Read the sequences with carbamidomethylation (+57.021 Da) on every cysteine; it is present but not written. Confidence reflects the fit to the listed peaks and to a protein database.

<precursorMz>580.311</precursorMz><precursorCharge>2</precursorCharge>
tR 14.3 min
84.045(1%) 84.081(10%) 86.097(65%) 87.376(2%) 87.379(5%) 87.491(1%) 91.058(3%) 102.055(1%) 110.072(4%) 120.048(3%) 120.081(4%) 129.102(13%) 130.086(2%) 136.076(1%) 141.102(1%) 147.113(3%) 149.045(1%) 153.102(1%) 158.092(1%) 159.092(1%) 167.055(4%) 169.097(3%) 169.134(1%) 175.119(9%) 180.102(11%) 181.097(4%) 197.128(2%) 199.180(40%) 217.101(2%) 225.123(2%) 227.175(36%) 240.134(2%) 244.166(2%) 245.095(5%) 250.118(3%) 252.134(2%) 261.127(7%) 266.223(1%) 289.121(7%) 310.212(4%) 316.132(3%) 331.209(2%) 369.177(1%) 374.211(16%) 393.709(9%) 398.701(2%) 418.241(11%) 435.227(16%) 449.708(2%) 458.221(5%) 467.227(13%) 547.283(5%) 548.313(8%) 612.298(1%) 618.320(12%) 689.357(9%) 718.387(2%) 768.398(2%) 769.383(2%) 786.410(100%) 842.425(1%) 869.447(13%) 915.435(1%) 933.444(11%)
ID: IIM(+15.99)PAAESGVR
Confidence: 99%
Alternative assignments: none found
Molecular formula: C49H86N14O16S; Monoisotopic mass: 1158.6067 Da; Matched intensity: 80%; Cleavages seen: 8 of 10; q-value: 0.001; Protein: Trk system potassium uptake protein TrkA (trkA, B5Y9D8); Residues: 118-128; Organism: Coprothermobacter proteolyticus; Observed mass: 1158.607 Da; Order taken from the database: G9-V10
What each peak is:
mz,ion
175.12,y1
331.21,y3
418.24,y4
547.28,y5
618.32,y6
689.36,y7
786.41,y8
393.71,y8(2+)
933.44,y9
467.23,y9(2+)
227.18,b2
374.21,b3
158.09,y1-NH3
768.40,y8-H2O
769.38,y8-NH3
869.45,y9-CH4SO
915.44,y9-H2O
435.23,y9-CH4SO(2+)
458.22,y9-H2O(2+)
310.21,b3-CH4SO
199.18,a2
548.31,precursor-CH4SO(2+)
141.10,internal PA-CO
169.10,internal PA
217.10,internal M(+15.99)P-CO
240.13,internal PAA
245.10,internal M(+15.99)P
261.13,internal IM(+15.99)
316.13,internal M(+15.99)PA
369.18,internal PAAE
84.05,imm E-H2O
86.10,imm L/I
102.06,imm E

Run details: Recorded for this sample: organism: SEM1b microbial consortium (Ruminiclostridium thermocellum, Coprothermobacter proteolyticus, Methanothermobacter thermautotrophicus and others); material: cells from culture; medium: spruce cellulose medium; time: 13 h. Proteins were subjected to digestion with trypsin. The measurements used Q Exactive as the mass spectrometer and HCD for fragmentation.